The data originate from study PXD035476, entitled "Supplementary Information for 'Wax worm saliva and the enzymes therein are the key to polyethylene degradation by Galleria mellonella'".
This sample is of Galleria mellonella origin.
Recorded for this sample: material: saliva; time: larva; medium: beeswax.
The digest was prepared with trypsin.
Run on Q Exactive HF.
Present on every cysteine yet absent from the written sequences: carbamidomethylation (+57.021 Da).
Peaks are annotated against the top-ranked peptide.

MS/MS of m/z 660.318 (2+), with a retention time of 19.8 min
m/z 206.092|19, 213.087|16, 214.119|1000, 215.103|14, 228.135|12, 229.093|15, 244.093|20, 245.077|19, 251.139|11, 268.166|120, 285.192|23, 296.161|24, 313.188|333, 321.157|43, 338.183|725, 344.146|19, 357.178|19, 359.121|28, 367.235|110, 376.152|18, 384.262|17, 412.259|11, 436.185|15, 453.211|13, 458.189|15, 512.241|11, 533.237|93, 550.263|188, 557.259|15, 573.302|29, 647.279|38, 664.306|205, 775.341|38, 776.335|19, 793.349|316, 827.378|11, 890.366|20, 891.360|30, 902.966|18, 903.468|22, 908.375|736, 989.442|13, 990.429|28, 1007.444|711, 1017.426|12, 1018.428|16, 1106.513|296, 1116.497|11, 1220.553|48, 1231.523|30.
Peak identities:
  338.183 y2 +YR
  453.211 y3 +D
  550.263 y4 +P
  664.306 y5 +N
  793.349 y6 +E
  908.375 y7 +D
  1007.444 y8 +V
  1106.513 y9 +V
  1220.553 y10 +N
  214.119 b2 +VN
  313.188 b3 +V
  412.259 b4 +V
  321.157 y2-NH3
  436.185 y3-NH3
  533.237 y4-NH3
  647.279 y5-NH3
  775.341 y6-H2O
  890.366 y7-H2O
  989.442 y8-H2O
  296.161 b3-NH3
  285.192 a3
  384.262 a4
  213.087 PD internal
  215.103 VD internal
  244.093 EN internal
  245.077 DE internal
  344.146 VDE internal
  359.121 DEN internal
  376.152 PDY internal
  458.189 VDEN internal
Proposed peptide: VNVVDENPDYR, secure
Order taken from the database: Y10-R11